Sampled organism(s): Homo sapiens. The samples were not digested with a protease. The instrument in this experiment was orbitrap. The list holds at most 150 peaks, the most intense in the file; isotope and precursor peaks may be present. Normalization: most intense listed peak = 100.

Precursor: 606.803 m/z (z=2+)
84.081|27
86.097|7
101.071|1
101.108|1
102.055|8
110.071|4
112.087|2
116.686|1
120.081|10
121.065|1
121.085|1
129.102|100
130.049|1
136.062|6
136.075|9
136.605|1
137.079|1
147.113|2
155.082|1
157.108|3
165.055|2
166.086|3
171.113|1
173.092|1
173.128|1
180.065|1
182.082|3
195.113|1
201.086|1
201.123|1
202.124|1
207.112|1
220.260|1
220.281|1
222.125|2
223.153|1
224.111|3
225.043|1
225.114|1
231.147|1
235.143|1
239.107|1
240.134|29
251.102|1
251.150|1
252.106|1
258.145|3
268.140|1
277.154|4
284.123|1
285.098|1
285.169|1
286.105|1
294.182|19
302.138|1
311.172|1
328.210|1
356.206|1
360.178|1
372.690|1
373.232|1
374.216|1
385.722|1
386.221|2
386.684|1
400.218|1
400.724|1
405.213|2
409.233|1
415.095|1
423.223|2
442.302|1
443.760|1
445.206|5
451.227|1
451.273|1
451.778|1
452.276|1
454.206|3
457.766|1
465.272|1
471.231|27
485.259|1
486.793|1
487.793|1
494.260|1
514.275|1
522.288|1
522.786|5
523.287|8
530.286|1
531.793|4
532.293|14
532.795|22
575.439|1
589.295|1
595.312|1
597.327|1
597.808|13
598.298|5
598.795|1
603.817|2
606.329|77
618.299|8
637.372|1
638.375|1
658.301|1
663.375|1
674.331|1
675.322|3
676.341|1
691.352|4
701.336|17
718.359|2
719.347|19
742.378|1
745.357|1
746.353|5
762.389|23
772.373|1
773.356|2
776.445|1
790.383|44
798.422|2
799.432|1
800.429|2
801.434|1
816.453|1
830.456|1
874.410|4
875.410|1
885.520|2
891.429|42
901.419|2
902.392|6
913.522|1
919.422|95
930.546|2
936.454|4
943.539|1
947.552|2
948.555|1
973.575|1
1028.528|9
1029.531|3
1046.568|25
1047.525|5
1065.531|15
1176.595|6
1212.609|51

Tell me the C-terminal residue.
F (phenylalanine).

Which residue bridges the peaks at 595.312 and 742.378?
Difference 147.066, in line with phenylalanine (F) (residue mass 147.068).

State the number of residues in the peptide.
Number of residues: 10.

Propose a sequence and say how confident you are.
RQADFTAEKF (prob. 99%)

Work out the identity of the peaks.
84.081: Imm-K-17, 101.071: Imm-Q, 101.108: Imm-K, 102.055: Imm-E, 112.087: Imm-R-17, 120.081: Imm-F, 121.085: Imm-F isotope, 166.086: y1, 268.140: b2-17, 277.154: y2-17, 285.169: b2, 294.182: y2, 328.210: a3, 356.206: b3, 360.178: b6(2+), 405.213: y3-18, 423.223: y3, 454.206: b4-17, 471.231: b4, 494.260: y4, 595.312: y5, 618.299: b5, 691.352: a6, 701.336: b6-18, 719.347: b6, 742.378: y6, 762.389: a7, 772.373: b7-18, 773.356: b7-17, 790.383: b7, 891.429: a8, 901.419: b8-18, 902.392: b8-17, 919.422: b8, 1047.525: b9

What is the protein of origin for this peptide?
Intracellular hyaluronan-binding protein 4 (HABP4, Q5JVS0), residues 158 to 167.

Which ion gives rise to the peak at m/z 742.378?
m/z 742.378 is due to y6, that is, the last 6 residues (FTAEKF), charge 1+.

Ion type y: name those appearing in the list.
y1, y2, y3, y4, y5 and y6.